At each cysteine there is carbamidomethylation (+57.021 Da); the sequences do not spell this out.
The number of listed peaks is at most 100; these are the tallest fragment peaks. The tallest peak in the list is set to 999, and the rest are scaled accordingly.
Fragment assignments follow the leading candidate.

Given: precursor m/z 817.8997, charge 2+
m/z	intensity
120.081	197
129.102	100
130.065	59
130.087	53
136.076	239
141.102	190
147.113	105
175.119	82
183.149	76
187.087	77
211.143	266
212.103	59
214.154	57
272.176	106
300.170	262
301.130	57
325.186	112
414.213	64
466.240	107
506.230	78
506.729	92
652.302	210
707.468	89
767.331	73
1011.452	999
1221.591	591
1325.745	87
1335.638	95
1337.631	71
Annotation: Imm-F (120.081); Imm-Y (136.076); y1 (175.119); int PL-CO (183.149); int PL (211.143); int NP (212.103); a2 (272.176); b2 (300.170); int WN (301.130); int NPL (325.186); b3 (414.213); y3 (466.240); y8²⁺ (506.230); y8²⁺+i (506.729); y5 (652.302); y6 (767.331); y8 (1011.452); y10 (1221.591); y11 (1335.638)
Candidates:
* LWNPLPFN(deam)ADYQR - confident, 99%
Monoisotopic mass: 1633.7889 Da | Precursor mass error: -2.5 ppm | Intensity explained: 81% | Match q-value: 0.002 | From protein: Transglutaminase family protein (NAMH_1291, B9L5P6) | Position in protein: 51-63 | Measured neutral mass: 1633.785 Da

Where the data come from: The sample comes from Nautilia sp. PV-1. Cells lysed in Laemmli buffer with sonication and urea, SDS-PAGE gel bands trypsin-digested, peptides desalted on a precolumn and separated on a 75 µm nano column; label-free spectral counting on Q Exactive HF with nanoelectrospray. Sample conditions: strain: PV-1; material: cells; genome: NZ_CP026530. Digestion: trypsin. For these measurements the instrument was Q Exactive HF.